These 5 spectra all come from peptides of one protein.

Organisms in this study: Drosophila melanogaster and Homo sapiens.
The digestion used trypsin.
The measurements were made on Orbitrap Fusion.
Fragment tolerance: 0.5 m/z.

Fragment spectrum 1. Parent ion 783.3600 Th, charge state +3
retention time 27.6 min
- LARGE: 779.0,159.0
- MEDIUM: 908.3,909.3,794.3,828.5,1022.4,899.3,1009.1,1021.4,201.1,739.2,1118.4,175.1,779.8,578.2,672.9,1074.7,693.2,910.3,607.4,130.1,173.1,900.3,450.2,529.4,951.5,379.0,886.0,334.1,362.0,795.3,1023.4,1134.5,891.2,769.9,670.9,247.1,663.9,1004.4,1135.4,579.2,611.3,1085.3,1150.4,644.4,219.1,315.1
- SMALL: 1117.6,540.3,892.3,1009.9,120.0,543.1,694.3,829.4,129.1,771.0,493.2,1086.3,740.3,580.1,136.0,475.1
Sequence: ISMDMDVPDGHQLDSNLTGFR (0.99)
Fragment annotation:
120.0 → imm(F)
173.1 → a2+
175.1 → y1+
201.1 → b2+
379.0 → y3+
578.2 → b5+
644.4 → y11++
663.9 → b12++ or y12-H2O++
693.2 → b6+
694.3 → b6+ isotope
779.0 → y14++
794.3 → y7+
795.3 → y7+ isotope
828.5 → y15++
886.0 → y16++
909.3 → y8+
910.3 → y8+ isotope
951.5 → y17++
1009.1 → y18++
1022.4 → y9+
1023.4 → y9+ isotope
1074.7 → y19++
1118.4 → y20++
1150.4 → y10+

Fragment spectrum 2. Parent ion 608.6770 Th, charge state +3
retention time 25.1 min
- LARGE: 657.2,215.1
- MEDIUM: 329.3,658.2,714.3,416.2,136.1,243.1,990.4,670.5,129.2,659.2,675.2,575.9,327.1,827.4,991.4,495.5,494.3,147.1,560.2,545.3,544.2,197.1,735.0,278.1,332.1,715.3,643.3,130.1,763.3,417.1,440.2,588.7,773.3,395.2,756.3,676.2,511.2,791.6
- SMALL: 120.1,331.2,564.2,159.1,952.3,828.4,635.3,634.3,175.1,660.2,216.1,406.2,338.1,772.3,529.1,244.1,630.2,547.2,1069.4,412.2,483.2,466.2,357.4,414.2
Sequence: EIIEYSVYLAVKPTAK (0.99)
Fragment annotation:
136.1 → imm(Y)
147.1 → y1+
215.1 → a2+
243.1 → b2+ or b4++
338.1 → b3-H2O+
414.2 → y8++
416.2 → y4+
495.5 → y9++
544.2 → y5+
545.3 → y10++
588.7 → y11++
630.2 → b5-H2O+
643.3 → y6+
670.5 → y12++
714.3 → y7+
715.3 → y7+ isotope
735.0 → y13++
791.6 → y14++
827.4 → y8+
828.4 → y8+ isotope
990.4 → y9+
991.4 → y9+ isotope

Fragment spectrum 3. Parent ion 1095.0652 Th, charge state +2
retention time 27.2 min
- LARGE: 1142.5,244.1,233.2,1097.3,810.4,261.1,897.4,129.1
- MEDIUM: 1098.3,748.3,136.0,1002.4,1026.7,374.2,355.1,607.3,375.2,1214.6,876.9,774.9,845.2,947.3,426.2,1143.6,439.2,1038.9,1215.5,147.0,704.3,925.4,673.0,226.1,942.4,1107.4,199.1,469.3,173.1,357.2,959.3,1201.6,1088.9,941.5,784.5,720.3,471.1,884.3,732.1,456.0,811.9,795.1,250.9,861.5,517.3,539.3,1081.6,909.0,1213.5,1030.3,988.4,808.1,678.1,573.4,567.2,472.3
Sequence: IFLFGGLANESDDPKNNIPK (0.99)
Fragment annotation:
129.1 → y1-H2O+
147.0 → y1+
226.1 → y2-H2O+
233.2 → a2+
244.1 → y2+
261.1 → b2+
357.2 → y3+
374.2 → b3+
471.1 → y4+
567.2 → y5-H2O+
607.3 → a6+
748.3 → b7+
810.4 → y7+
925.4 → y8+

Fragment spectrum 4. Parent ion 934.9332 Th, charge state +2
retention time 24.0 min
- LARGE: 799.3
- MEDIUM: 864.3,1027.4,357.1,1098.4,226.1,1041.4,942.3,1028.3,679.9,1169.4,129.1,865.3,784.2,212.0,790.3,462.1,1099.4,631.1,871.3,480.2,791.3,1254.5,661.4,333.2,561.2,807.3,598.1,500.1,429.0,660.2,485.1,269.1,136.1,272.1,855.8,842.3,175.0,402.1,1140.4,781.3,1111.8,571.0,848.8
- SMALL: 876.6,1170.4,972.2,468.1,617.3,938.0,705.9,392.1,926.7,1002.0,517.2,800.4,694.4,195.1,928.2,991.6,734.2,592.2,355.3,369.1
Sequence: GDVPNGC(cam)AAYGFVVEGTR (0.99)
Fragment annotation:
136.1 → imm(Y)
175.0 → y1+
272.1 → b3+
333.2 → y3+
369.1 → b4+
462.1 → y4+
561.2 → y5+
660.2 → y6+
790.3 → y7-NH3+ or y15-H2O++
799.3 → y15++
807.3 → y7+
842.3 → b9+
848.8 → y16++
864.3 → y8+
865.3 → y8+ isotope
1027.4 → y9+
1028.3 → y9+ isotope
1098.4 → y10+
1099.4 → y10+ isotope
1169.4 → y11+
1170.4 → y11+ isotope

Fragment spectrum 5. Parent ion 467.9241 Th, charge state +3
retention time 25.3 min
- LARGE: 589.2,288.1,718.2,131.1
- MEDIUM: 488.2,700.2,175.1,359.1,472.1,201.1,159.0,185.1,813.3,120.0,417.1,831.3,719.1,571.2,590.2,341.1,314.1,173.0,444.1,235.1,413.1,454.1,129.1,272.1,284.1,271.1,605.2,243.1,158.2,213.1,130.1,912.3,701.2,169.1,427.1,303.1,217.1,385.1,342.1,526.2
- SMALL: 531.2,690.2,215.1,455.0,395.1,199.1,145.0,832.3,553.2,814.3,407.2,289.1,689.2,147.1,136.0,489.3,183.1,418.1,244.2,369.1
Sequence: SAEALVLETAEIR (0.99)
Fragment annotation:
131.1 → a2+
159.0 → b2+
175.1 → y1+
288.1 → y2+
359.1 → b4+
407.2 → b8++ or y7-H2O++
417.1 → y3+
418.1 → y3+ isotope
444.1 → a5+
454.1 → b5-H2O+
472.1 → b5+
488.2 → y4+
489.3 → y4+ isotope
553.2 → b6-H2O+
571.2 → b6+
589.2 → y5+
590.2 → y5+ isotope
605.2 → b12-H2O++
718.2 → y6+
719.1 → y6+ isotope
813.3 → b8+
814.3 → b8+ isotope
831.3 → y7+
832.3 → y7+ isotope

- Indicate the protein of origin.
  Host cell factor (Hcf, Q9V4C8, Drosophila melanogaster).

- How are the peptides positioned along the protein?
  ISMDMDVPDGHQLDSNLTGFR (39-59), GDVPNGCAAYGFVVEGTR (117-134), IFLFGGLANESDDPKNNIPK (190-209), SAEALVLETAEIR (1141-1153), EIIEYSVYLAVKPTAK (1374-1389).

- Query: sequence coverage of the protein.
  Coverage: 88 of 1500 residues, 6%.